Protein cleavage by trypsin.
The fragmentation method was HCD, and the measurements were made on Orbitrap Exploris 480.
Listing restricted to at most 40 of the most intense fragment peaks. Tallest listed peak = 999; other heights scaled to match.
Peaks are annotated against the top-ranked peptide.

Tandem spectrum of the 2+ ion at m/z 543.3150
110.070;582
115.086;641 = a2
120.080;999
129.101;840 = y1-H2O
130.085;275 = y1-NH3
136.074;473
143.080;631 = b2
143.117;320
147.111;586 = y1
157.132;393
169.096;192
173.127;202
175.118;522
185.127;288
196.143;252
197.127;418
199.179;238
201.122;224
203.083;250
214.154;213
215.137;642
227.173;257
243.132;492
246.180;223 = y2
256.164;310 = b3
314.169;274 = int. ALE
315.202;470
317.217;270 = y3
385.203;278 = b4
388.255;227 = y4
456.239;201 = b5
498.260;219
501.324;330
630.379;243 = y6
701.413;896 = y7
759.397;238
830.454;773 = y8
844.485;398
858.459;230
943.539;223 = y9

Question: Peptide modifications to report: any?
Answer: No reportable modification.

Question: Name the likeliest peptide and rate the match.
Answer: AALEAELAAVK [confident, 99%]

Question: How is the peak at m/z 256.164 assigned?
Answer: The peak at m/z 256.164 comes from b3, that is, the first 3 residues (AAL), charge 1+.

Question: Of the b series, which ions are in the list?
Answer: b2, b3, b4 and b5.

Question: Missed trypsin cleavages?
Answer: None present.